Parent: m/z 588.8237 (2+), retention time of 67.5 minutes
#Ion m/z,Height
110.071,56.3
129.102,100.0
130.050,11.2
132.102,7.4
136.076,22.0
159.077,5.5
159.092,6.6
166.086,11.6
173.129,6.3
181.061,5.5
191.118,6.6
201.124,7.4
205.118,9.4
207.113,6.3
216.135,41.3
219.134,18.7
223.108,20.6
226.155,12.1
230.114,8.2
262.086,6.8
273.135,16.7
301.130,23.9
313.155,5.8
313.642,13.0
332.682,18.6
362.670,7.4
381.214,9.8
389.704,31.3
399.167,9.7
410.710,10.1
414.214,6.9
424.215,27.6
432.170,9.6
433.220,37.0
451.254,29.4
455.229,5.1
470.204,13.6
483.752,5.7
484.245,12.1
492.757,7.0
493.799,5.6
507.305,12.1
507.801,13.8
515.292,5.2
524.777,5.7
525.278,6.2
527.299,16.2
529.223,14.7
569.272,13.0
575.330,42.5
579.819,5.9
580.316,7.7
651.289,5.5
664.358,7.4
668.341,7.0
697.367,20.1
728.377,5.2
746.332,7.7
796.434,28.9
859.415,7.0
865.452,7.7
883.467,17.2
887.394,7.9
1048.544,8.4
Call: KPWDAVVSKF
Est. probability: 90%
PTMs: none
Elemental formula: C57H85N13O14
Matched intensity: 16%
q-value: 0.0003
Source protein: Sodium-dependent phosphate transport protein 2B (SLC34A2, O95436)
Position in protein: 601-610
Taxon: Homo sapiens
Labelled peaks: 796.434 -> b7; 697.367 -> b6; 883.467 -> b8; 226.155 -> b2; 166.086 -> y1; 381.214 -> y3; 1048.544 -> y9; 865.452 -> b8-18; 580.316 -> prec-17^2; 159.092 -> immonium W; 525.278 -> y9^2+i; 579.819 -> prec-18^2; 524.777 -> y9^2
Probable co-eluting peptide: HYILHNSFF/2 at m/z 589.29, with 301.130 -> b2; 313.155 -> y2; 414.214 -> b3; 527.299 -> b4; 651.289 -> y5; 664.358 -> b5

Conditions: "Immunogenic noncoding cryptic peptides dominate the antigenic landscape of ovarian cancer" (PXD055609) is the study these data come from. Organism(s): Homo sapiens. The study asks whether HLA class I presents immunogenic cryptic peptides from noncoding genomic regions in ovarian cancer. HLA-I immunopeptidomics combined with RNA sequencing was applied to five metastatic ovarian tumors, and prioritized cryptic peptides were tested for stimulation of autologous CD8+ T cells. Recorded for this sample: clinical group: metastatic ovarian cancer; extract: HLA class I immunopeptidome. The peptides were measured without protease digestion. Mass spectrometer Orbitrap Eclipse, fragmentation HCD.